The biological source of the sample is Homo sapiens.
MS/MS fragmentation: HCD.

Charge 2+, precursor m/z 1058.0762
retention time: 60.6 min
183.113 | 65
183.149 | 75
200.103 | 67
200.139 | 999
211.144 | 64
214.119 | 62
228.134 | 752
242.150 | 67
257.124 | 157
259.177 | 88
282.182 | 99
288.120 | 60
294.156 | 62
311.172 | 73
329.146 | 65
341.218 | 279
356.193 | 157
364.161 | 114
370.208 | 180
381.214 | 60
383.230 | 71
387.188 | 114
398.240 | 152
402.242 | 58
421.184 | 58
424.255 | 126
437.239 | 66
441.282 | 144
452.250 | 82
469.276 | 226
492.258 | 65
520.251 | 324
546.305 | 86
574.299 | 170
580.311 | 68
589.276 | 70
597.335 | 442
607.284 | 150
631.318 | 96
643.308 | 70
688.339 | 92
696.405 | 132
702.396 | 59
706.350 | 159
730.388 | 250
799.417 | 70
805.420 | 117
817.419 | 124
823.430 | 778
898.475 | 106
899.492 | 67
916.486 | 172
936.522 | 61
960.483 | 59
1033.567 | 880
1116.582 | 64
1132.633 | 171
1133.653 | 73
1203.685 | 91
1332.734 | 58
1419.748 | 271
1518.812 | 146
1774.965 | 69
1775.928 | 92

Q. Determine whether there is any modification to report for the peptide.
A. Modifications to report: none.

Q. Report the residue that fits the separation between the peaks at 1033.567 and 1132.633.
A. Observed 99.066, residue mass 99.068, matched to valine (V).

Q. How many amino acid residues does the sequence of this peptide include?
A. Residue count: 21.

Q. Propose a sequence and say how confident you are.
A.
- NILGAQVSEAVPLPEHGVSVV: confident

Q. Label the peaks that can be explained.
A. 183.149 internal PL-CO, 200.103 internal AQ, 200.139 a2, 211.144 internal PL, 228.134 b2, 242.150 internal LGA, 257.124 internal GAQ, 288.120 internal SEA, 294.156 internal HGV, 341.218 b3, 356.193 internal GAQV, 364.161 internal PEH, 370.208 internal LGAQ, 381.214 b4-NH3, 387.188 internal VSEA, 398.240 b4, 421.184 internal PEHG, 437.239 internal PLPE, 441.282 a5, 452.250 b5-NH3, 469.276 b5, 520.251 internal PEHGV, 574.299 internal PLPEH, 580.311 b6-NH3, 597.335 b6, 607.284 internal PEHGVS, 631.318 internal PLPEHG, 696.405 b7, 805.420 y8-H2O, 823.430 y8, 936.522 y9, 1033.567 y10, 1132.633 y11, 1203.685 y12, 1419.748 y14, 1518.812 b15

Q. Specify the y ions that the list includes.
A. y8, y9, y10, y11, y12 and y14.